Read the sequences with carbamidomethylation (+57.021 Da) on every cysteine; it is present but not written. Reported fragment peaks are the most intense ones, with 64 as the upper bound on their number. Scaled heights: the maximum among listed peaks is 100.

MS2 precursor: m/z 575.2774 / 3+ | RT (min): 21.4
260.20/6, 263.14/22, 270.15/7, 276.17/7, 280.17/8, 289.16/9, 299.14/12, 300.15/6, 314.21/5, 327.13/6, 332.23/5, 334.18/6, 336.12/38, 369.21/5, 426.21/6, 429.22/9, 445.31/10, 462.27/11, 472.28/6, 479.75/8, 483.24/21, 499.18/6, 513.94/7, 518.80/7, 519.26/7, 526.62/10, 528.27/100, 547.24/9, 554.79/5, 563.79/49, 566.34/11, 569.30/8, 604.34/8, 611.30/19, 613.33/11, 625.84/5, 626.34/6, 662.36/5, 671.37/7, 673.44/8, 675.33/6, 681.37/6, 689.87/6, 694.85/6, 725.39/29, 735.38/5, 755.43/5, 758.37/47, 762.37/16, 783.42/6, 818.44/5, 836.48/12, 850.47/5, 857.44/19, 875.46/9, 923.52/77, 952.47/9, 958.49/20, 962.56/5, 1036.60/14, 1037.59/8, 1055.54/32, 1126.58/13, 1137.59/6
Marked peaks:
289.16,y2 +NR
483.24,y4 +GH
611.30,y5 +Q
758.37,y6 +F
857.44,y7 +V
429.22,y7²⁺
958.49,y8 +T
479.75,y8²⁺
1055.54,y9 +P
528.27,y9²⁺
1126.58,y10 +A
563.79,y10²⁺
613.33,y11²⁺ +V
694.85,y12²⁺ +Y
336.12,b3 +DGY
499.18,b4 +Y
519.26,y9-H2O²⁺
554.79,y10-H2O²⁺
263.14,internal-YV
270.15,internal-APT
299.14,internal-YY-CO
327.13,internal-YY
334.18,internal-YVA
369.21,internal-VAPT
First choice: DGYYVAPTVFQGHNR - 99%
Modified residues: none | Elemental formula: C78H110N22O23 | Theoretical neutral mass: 1722.8114 Da | Explained intensity: 55% | Cleavages seen: 10 of 14 | Measured neutral mass: 1722.810 Da
Probably co-isolated: ILSYIDIGKK (2+, m/z 575.35): b3 314.21, y3 332.23, y4 445.31, y7 836.48, y8 923.52, y9 1036.60

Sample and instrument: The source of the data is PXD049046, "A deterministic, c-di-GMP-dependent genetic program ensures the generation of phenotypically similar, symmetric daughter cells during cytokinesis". Derived from Myxococcus xanthus. Conditions of this sample: material: cells; treatment: biotin 100 µM and cephalexin 35 µg/ml; time: 4 h; medium: 1% CTT liquid medium; extract: streptavidin enrichment of biotinylated proteins, on-bead tryptic digest. The protein sample was treated with trypsin for digestion. Acquisition details: instrument Orbitrap Exploris 480, fragmentation HCD.